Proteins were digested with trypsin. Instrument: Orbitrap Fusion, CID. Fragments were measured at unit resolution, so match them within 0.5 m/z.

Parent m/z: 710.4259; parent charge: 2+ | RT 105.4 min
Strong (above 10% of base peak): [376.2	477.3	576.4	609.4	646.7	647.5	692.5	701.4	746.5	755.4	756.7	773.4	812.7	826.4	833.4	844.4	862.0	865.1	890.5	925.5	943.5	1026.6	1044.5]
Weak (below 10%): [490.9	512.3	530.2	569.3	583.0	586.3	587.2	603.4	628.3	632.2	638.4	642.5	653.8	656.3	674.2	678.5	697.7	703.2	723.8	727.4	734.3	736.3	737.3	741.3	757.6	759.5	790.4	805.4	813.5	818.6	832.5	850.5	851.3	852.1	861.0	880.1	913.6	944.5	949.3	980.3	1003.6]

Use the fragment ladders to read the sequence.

The precursor appears at m/z 710.4259 with charge 2+; its neutral mass is 1418.837 Da.

y series from the C-terminal end, starting value H2O + H+ (19.018):
y1 376.2: +357.2 = K(+229.16)
y2 477.3: +101.1 = T
y3 576.4: +99.1 = V
y4 647.5: +71.1 = A
y5 746.5: +99.0 = V
y6 833.4: +86.9 = S
y7 890.5: +57.1 = G
y8 1003.6: +113.1 = L/I
Delta (MH+ - last y): 416.2 = a stretch that the mass alone does not identify

The b-ion series, read from the N-terminus, with a start of 1.007 (one proton):
b ion 530.2: +529.2 = a stretch that the mass alone does not identify
b ion 587.2: +57.0 = G
b ion 773.4: +186.2 = a gap, perhaps W, or A + D, or E + G, or S + V
b ion 844.4: +71.0 = A
b ion 943.5: +99.1 = V
b ion 1044.5: +101.0 = T
The last b ion falls 357.3 short of MH+ minus water, which corresponds to K(+229.16)

Result: <gap 416.2>LGSVAVTK(+229.16), incomplete where a mass is shown. Any L could be I.

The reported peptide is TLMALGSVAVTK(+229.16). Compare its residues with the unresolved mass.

416.2 = TLMA (calculated 416.209)
Whole peptide: calculated 1418.837 Da, measured 1418.837.

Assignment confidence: very strong, 99%
Ion assignments: y1 376.2 | y2 477.3 | y3 576.4 | y4 647.5 | y5 746.5 | y6 833.4 | y7 890.5 | y8 1003.6 | y10(2+) 603.4 | b5 530.2 | b6 587.2 | b8 773.4 | b9 844.4 | b10 943.5 | b11 1044.5 | b5-H2O 512.3 | b6-H2O 569.3 | b7-H2O 656.3 | b8-H2O 755.4 | b9-H2O 826.4 | b10-H2O 925.5 | b11-H2O 1026.6 | precursor-H2O(2+) 701.4 | b10+i 944.5